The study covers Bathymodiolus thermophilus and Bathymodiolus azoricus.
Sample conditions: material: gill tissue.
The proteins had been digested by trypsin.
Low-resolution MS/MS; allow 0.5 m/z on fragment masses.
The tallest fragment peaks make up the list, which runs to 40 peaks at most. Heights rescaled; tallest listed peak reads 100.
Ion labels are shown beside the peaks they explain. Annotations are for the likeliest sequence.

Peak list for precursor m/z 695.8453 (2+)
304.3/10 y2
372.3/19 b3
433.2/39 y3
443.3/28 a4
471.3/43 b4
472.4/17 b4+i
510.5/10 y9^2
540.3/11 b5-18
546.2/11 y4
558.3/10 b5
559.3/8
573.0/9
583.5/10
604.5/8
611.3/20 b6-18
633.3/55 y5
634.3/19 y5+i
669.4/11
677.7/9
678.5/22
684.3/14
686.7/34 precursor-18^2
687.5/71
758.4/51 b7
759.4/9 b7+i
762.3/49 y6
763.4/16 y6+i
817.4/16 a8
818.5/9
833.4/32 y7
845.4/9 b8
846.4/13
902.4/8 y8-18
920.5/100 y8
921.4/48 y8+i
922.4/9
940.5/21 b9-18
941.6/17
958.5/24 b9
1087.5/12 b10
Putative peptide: [-17.0265]-QLFVSAESLEER (prob. 99%)
Mods: cyclisation to pyroglutamate on the N-terminus; Formula: C61H95N15O22; Intensity explained: 77%; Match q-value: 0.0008; Neutral mass: 1389.676 Da; Residues the ladder does not order: Q1-F3, E11-R12